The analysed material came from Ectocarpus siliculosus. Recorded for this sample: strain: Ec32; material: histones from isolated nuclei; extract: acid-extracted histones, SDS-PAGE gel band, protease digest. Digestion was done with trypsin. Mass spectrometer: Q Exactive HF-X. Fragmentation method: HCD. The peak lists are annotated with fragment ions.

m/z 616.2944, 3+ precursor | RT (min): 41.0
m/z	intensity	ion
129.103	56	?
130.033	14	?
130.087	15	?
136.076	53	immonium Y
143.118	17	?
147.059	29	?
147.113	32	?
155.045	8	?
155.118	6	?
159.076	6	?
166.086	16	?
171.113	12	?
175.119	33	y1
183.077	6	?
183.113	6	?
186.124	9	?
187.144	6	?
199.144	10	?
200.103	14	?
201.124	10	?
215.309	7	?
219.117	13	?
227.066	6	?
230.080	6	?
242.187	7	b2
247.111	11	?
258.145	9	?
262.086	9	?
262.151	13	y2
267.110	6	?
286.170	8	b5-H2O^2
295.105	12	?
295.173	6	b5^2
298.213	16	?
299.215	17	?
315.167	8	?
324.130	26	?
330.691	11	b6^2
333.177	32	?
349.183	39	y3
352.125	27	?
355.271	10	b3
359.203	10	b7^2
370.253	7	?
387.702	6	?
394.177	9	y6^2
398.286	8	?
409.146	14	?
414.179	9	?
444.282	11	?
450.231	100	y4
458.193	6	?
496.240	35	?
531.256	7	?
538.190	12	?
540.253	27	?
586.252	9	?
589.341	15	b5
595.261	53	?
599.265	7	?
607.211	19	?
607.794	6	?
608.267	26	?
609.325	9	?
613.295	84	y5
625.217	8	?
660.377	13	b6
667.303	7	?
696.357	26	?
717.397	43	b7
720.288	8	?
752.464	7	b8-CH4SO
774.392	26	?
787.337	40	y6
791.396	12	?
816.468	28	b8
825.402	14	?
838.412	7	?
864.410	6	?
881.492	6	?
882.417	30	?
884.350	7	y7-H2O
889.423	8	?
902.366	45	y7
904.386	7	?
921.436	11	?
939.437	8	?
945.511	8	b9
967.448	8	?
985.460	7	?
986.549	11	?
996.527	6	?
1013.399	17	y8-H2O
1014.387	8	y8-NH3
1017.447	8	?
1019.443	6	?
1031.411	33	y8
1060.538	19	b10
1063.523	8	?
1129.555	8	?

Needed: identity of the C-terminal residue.
Arginine [R].

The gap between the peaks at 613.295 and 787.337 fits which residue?
Here the gap is 174.042, a match for cysteine (C) with propionamide with its residue mass of 174.046.

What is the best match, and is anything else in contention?
KLLSM[Oxidation]AGVEDC[Propionamide]YTSSR (high)

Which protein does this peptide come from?
Small ribosomal subunit protein uS5 (Esi_0345_0012, D7FYI4), residues 209 to 224.

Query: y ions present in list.
y1, y2, y3, y4, y5, y6, y7 and y8.

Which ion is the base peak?
m/z 450.231 is identified as y4, representing the last 4 residues (TSSR), charge 1+.